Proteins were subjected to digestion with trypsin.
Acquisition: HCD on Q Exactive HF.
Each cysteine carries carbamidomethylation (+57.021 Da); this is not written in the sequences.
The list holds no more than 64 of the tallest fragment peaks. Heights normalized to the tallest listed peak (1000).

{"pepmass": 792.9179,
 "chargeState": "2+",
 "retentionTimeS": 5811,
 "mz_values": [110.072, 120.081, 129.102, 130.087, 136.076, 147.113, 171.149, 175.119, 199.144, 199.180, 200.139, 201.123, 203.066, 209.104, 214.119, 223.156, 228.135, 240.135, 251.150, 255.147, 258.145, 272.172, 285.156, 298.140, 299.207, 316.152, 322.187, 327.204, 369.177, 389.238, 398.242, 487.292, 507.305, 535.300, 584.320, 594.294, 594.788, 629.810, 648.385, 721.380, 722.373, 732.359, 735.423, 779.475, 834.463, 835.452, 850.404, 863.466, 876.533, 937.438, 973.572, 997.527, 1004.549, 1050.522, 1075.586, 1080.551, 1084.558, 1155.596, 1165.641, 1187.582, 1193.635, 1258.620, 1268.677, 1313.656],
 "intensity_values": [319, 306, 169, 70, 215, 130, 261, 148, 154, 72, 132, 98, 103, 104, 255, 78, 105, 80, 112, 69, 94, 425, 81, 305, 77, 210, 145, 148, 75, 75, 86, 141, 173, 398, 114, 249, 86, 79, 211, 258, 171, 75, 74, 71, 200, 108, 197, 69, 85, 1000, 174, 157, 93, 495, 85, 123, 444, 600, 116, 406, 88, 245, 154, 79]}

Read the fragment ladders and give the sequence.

With a charge of 2+, the precursor at m/z 792.9179 amounts to 1583.821 Da as a neutral molecule.

y-ion series, C-terminus onward, starting at 19.018 (water plus a proton):
y1 175.119: +156.101 = R
y2 272.172: +97.053 = P
y? 850.404: +578.232 = a gap, left open
y? 937.438: +87.034 = S
y? 1050.522: +113.084 = L/I
y? 1187.582: +137.060 = H
y? 1258.620: +71.038 = A
MH+ - last y ion: 326.21 = a gap, left open

b ions, from the N-terminus, starting at a proton (1.007):
b? 214.119: +213.112 = a gap that may be G + R, or N + V (this step gives no order)
b? 327.204: +113.085 = L/I
b? 398.242: +71.038 = A
b? 535.300: +137.058 = H
b? 648.385: +113.085 = L/I
b? 735.423: +87.038 = S
b? 1313.656: +578.233 = a gap, left open
Subtracting water and the last b ion from MH+: 253.16 = a gap that may be P + R (this step gives no order)

That gives [gap 213.112]LAHLS[gap 578.233]PR; these steps do not settle the rest. L = Leu or Ile.

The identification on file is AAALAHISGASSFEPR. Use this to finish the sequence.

Gap 213.112 -> AAA (213.111)
Gap 578.233 -> GASSFE (578.234)
The peptide's calculated mass is 1583.806 Da.

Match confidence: confident, 99%
Peaks accounted for: immonium H (110.072); immonium F (120.081); y1 (175.119); internal IS (201.123); internal AH (209.104); b3 (214.119); internal HI-CO (223.156); internal ISG-H2O (240.135); internal HI (251.150); y2-NH3 (255.147); internal ISG (258.145); y2 (272.172); a4 (299.207); internal LAH (322.187); b4 (327.204); b5 (398.242); a6 (507.305); b6 (535.300); y11^2+ (594.294); y12^2+ (629.810); b7 (648.385); b8 (735.423); y8 (850.404); y9 (937.438); y10 (1050.522); y11 (1187.582); y12 (1258.620); b14 (1313.656)